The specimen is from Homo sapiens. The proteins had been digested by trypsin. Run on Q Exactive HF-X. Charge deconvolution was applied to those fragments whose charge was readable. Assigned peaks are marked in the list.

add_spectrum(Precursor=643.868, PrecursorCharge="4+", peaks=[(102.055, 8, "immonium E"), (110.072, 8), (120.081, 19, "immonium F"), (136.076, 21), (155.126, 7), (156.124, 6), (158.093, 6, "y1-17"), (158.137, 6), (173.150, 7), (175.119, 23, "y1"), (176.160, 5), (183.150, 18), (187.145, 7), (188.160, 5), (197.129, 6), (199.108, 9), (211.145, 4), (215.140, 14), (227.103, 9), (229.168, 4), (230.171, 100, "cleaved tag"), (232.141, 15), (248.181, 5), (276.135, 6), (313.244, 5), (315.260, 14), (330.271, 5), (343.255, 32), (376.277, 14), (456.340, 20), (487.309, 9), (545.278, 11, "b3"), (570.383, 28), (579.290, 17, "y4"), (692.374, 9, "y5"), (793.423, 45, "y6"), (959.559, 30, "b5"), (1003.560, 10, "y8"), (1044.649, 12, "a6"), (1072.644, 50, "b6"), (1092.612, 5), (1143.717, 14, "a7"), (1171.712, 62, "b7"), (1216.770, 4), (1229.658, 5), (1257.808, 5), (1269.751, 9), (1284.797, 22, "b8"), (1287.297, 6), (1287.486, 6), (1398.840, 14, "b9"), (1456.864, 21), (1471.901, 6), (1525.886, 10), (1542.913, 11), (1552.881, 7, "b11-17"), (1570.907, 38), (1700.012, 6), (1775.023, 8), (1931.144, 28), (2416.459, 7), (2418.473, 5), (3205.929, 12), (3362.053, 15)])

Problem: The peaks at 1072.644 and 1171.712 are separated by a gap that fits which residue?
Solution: Spacing 99.068 -> valine (V), residue mass 99.068.

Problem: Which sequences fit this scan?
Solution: [TMT6plex]-AEN[Deamidated]GK[TMT6plex]LVINGNPITIFQER [95%]

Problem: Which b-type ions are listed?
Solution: b3, b5, b6, b7, b8 and b9.

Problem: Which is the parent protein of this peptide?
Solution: Glyceraldehyde-3-phosphate dehydrogenase (GAPDH, P04406), residues 62 to 80.

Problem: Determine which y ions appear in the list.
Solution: y1, y4, y5, y6 and y8.

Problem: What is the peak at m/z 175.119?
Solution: m/z 175.119 corresponds to y1, i.e. the last residue (R), charge 1+.